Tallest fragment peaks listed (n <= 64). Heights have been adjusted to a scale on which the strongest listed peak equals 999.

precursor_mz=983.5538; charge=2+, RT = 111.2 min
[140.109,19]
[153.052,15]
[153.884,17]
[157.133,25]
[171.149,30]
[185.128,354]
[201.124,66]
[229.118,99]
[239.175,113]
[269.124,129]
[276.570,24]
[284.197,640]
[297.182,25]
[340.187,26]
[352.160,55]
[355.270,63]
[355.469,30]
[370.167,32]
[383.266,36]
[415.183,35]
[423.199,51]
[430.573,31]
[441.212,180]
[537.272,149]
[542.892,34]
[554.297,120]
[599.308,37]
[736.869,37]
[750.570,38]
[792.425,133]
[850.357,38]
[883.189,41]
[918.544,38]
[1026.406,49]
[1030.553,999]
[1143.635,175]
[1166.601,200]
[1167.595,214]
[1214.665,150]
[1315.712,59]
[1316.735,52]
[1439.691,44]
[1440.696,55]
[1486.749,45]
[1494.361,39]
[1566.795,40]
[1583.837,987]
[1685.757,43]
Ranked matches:
- LAVVPGNTALPSATVVETAR (90%)
Mods: none
Molecular formula: C86H148N24O28
Calculated monoisotopic mass: 1965.0895 Da
Error: +1.8 ppm
Matched intensity: 73%
Protein match: Putative acetyltransferase (Bd1699, Q6MMD6)
Organism: Bdellovibrio bacteriovorus
Measured neutral mass: 1965.093 Da
Fragment ions: a2 at 157.133; b2 at 185.128; internal TV at 201.124; internal VE at 229.118; internal PGN at 269.124; b3 at 284.197; a4 at 355.270; b4 at 383.266; internal PGNTA at 441.212; internal PGNTAL at 554.297; y16++ at 792.425; b10-H2O at 918.544; y10 at 1030.553; y11 at 1143.635; y12 at 1214.665; y13 at 1315.712; y16-NH3 at 1566.795; y16 at 1583.837

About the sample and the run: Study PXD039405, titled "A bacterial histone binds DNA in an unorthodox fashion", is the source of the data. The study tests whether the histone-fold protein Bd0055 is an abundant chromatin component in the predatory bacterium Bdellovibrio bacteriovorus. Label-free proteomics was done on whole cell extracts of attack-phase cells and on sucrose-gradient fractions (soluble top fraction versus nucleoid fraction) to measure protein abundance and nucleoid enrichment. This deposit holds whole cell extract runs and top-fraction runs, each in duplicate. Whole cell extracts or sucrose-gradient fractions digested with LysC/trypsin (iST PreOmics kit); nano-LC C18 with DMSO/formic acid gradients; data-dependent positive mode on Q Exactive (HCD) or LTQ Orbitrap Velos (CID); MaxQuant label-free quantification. Sample conditions: organism: Bdellovibrio bacteriovorus; material: cells; extract: whole cell extract; method: Q Exactive, HCD, 120 min gradient. The protease used was trypsin. Fragmentation method: HCD.